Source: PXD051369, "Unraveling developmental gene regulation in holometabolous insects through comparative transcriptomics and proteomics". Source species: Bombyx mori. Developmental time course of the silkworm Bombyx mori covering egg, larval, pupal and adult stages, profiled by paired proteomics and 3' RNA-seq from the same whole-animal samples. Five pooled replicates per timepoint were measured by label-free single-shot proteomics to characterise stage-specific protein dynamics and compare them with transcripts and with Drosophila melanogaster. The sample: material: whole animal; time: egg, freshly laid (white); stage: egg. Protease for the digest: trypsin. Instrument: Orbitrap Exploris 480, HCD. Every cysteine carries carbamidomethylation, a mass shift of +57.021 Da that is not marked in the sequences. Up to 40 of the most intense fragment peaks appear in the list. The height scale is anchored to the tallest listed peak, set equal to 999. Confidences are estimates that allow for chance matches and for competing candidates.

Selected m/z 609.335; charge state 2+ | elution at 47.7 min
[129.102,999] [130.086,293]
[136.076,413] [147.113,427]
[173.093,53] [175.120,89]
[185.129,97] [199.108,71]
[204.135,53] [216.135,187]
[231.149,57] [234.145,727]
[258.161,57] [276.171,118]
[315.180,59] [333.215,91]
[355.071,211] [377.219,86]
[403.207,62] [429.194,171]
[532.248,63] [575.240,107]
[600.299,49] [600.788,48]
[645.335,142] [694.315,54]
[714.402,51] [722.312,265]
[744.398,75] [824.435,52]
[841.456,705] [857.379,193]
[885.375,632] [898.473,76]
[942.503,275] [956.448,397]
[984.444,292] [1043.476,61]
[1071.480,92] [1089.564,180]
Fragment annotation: 175.120 is y1 +R; 403.207 is y3 +NN; 532.248 is y4 +E; 645.335 is y5 +L; 744.398 is y6 +V; 841.456 is y7 +P; 942.503 is y8 +T; 1089.564 is y9 +F; 276.171 is b2 +KF; 377.219 is b3 +T; 824.435 is y7-NH3; 258.161 is b2-H2O
Peptide call: KFTPVLENNR
Match confidence: 0.99
Mods: none
Molecular formula: C54H88N16O16
Matched intensity: 23%
Backbone bonds with an ion: 8 of 9
Precursor neutral mass: 1216.655 Da
Termini: one end was not made by the enzyme